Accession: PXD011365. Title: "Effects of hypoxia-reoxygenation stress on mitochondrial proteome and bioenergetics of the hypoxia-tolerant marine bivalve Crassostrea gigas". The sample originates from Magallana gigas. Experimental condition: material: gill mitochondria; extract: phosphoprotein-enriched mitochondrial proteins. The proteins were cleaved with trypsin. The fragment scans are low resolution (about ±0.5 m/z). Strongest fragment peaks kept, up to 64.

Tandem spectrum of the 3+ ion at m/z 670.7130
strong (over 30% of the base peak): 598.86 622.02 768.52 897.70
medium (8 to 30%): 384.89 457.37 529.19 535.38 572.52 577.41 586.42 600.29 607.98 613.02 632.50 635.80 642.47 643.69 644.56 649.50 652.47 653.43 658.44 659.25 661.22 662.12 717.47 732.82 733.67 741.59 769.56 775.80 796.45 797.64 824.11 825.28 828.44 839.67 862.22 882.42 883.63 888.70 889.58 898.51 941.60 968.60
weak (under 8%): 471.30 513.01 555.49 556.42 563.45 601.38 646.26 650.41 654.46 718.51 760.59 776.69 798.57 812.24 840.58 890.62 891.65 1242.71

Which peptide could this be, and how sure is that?
SLKEAAEVLTEAPAALQLR, probability 99%

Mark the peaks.
- y7, 768.52
- b12^2, 622.02
- y7 iso1, 769.56
- y7^2, 384.89
- b12-H2O^2, 613.02
- b11-H2O^2, 577.41
- y8, 839.67
- b11^2, 586.42
- y14^2 or b15^2, 741.59
- y6-H2O, 653.43
- y5 or b6, 600.29
- b5 or y4, 529.19
- b8, 828.44
- b9, 941.60
- y10^2, 535.38
- y9, 968.60
- b17^2, 862.22
- b9^2, 471.30
- y8 iso1, 840.58
- b12, 1242.71
- b10-H2O^2, 513.01

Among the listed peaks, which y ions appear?
y7, y8, y9 and y10.

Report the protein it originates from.
Mechanosensory protein 2 (CGI_10014242, K1PY29), residues 236 to 254; number of other genes with the same peptide: 6.

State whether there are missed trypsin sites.
Yes: after K3 (1 in all).

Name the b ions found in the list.
b8, b9, b11, b12 and b17.